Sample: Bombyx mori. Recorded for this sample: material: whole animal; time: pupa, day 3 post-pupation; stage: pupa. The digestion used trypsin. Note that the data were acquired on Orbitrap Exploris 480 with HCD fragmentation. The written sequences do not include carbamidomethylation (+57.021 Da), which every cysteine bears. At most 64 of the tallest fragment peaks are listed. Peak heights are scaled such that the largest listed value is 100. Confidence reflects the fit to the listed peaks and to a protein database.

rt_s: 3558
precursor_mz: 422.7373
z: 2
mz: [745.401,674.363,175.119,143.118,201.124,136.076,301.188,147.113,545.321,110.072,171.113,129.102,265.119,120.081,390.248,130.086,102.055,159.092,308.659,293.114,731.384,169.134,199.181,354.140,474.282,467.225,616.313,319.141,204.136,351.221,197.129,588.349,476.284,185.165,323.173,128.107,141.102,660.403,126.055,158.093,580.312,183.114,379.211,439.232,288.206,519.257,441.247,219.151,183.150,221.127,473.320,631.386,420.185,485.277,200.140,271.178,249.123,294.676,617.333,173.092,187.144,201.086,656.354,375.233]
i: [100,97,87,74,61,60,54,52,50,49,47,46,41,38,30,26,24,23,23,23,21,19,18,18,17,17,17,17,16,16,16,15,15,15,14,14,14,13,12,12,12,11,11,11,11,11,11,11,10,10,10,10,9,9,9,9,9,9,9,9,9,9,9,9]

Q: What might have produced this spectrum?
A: VAEAWLR (prob. 99%)

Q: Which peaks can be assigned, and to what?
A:
175.119  y1
288.206  y2
474.282  y3
545.321  y4
674.363  y5
745.401  y6
171.113  b2
158.093  y1-NH3
271.178  y2-NH3
656.354  y5-H2O
143.118  a2
102.055  imm(E)
159.092  imm(W)

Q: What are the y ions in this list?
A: y1, y2, y3, y4, y5 and y6.

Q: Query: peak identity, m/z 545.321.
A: At m/z 545.321: y4, corresponding to the last 4 residues (AWLR), charge 1+.

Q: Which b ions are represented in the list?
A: b2.

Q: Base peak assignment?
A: Ion: y6. m/z: 745.401. Corresponds to the last 6 residues (AEAWLR), charge 1+.